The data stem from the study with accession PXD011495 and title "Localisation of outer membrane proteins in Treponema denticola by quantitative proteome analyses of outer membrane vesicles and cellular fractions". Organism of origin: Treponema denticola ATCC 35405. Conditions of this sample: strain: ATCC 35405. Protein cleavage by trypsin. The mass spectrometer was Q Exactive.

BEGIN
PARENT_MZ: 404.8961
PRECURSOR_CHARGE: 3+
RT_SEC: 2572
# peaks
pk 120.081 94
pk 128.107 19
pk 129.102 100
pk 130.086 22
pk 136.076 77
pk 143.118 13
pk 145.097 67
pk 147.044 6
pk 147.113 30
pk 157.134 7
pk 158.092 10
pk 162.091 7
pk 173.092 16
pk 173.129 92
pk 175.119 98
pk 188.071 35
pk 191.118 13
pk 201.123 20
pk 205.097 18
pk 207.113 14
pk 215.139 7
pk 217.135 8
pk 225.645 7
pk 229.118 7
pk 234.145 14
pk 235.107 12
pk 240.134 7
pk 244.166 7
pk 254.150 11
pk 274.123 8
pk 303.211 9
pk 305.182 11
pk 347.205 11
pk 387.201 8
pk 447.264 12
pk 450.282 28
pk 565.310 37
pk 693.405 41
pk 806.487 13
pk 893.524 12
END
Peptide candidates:
1. TAFSIKDFKR | secure, 99%
Modifications: none
Chemical formula: C56H89N15O15
Calculated monoisotopic mass: 1211.6663 Da
Intensity explained: 58%
Bonds covered: 8 of 9
From protein: Cytidylate kinase (cmk, Q73KY7)
Protein positions: 769-778
Protein's organism: Treponema denticola
Measured neutral mass: 1211.666 Da
Explained peaks:
120.081 → F immonium
145.097 → a2+
158.092 → y1-NH3+
173.092 → b2+
173.129 → SI-CO internal
175.119 → y1+
201.123 → SI internal
207.113 → FS-CO internal
225.645 → y3++
235.107 → FS internal
303.211 → y2+
347.205 → y5++
447.264 → y7++
450.282 → y3+
565.310 → y4+
693.405 → y5+
806.487 → y6+
893.524 → y7+